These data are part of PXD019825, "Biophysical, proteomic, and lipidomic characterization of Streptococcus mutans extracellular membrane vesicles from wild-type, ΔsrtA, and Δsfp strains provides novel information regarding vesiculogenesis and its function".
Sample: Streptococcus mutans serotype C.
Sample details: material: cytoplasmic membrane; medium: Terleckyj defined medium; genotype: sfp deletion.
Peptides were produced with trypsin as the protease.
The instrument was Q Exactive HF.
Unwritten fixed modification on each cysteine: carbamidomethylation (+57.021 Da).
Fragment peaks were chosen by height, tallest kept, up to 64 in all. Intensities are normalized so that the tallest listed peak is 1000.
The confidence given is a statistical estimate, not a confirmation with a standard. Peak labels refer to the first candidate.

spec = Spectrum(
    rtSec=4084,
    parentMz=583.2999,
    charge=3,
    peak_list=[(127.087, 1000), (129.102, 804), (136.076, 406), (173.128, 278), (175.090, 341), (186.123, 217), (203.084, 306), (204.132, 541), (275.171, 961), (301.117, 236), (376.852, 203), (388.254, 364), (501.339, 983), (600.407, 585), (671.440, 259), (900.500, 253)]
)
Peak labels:
y5+ 501.339
y3+ 275.171
y1-H2O+ 129.102
y6+ 600.407
y2+ 204.132
y4+ 388.254
a2+ 175.090
b2+ 203.084
y7+ 671.440
y9+ 900.500
y2-H2O+ 186.123
Best match: AMSLTQSENDAVIIAGK
Probability: 0.99
Chemical formula: C73H126N20O27S
Theoretical neutral mass: 1746.8822 Da
Intensity explained: 73%
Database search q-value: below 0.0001
Taxon: Streptococcus mutans